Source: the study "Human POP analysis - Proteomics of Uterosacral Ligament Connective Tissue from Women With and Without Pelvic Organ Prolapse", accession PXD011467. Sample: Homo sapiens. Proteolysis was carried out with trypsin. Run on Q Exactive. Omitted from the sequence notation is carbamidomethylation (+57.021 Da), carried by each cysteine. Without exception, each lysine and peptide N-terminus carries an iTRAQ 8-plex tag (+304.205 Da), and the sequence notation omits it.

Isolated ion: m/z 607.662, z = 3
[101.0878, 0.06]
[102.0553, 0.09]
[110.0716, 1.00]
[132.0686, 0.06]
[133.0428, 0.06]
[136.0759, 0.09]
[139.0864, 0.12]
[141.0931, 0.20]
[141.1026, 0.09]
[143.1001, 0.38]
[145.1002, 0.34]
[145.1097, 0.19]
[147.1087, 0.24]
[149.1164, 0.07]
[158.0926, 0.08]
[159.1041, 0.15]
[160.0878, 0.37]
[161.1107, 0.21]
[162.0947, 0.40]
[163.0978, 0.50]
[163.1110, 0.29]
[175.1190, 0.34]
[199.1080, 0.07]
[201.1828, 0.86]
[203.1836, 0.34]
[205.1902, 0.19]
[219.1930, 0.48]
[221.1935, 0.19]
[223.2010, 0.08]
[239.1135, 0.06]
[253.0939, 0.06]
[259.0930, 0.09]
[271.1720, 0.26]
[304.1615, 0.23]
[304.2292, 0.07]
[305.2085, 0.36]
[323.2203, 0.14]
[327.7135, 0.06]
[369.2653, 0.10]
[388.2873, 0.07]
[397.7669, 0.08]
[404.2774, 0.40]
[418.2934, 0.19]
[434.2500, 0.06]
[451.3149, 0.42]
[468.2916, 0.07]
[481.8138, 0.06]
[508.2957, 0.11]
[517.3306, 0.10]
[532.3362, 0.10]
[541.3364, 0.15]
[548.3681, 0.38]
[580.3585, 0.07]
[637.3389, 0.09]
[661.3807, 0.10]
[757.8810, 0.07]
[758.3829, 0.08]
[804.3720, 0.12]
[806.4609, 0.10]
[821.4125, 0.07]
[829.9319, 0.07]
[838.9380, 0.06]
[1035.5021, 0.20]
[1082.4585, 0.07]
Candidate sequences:
#1 LNECVDHTPK [secure]
Molecular formula: C64[13C]14H129N21[15N]2O24S | Theoretical neutral mass: 1819.9712 Da | Protein match: Glutathione S-transferase omega-1 (GSTO1, P78417) | Organism: Homo sapiens | Precursor neutral mass: 1819.964 Da | Order not shown by the fragments: V5-D6, H7-T8
Assigned peaks:
102.0553 → imm(E)
110.0716 → imm(H)
133.0428 → imm(C(cam))
305.2085 → whole tag
418.2934 → b1
451.3149 → y1
532.3362 → b2
548.3681 → y2
661.3807 → b3
821.4125 → b4
1035.5021 → b6